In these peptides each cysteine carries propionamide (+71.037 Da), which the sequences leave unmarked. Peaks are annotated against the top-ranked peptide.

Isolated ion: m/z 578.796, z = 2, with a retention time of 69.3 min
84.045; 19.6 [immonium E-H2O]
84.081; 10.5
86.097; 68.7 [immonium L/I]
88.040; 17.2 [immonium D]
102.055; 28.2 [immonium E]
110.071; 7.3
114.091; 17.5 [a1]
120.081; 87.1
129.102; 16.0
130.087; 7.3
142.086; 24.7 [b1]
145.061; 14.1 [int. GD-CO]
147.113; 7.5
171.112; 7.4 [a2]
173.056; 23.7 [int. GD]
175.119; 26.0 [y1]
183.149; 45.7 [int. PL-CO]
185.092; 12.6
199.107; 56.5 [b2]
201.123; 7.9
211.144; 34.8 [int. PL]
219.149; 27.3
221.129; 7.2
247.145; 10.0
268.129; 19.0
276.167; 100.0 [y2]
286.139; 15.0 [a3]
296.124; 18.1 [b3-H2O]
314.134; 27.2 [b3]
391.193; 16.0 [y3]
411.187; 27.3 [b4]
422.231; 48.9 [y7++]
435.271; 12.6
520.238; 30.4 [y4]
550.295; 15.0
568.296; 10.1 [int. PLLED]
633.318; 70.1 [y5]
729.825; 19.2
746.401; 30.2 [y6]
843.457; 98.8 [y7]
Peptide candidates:
1. (fo)-IGDPLLEDTR | probable, 85%
2. something unlisted | outside chance, 15%
PTMs: formylation on the N-terminus | Calculated mass: 1155.5772 Da | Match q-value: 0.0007 | From protein: 4-trimethylaminobutyraldehyde dehydrogenase (ALDH9A1, Q2KJH9) | Protein positions: 317-326 | Species: Bos taurus | Neutral mass: 1155.577 Da | Order not shown by the fragments: none

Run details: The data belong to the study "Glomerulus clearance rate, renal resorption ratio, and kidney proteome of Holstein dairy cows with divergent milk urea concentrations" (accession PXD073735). Material from Bos taurus was analysed. Sample conditions: strain: German Holstein; material: kidney cortex and medulla; medium: total mixed ration, 15% crude protein. Protein digestion was performed with trypsin. Measurements were performed with Q Exactive HF as the instrument.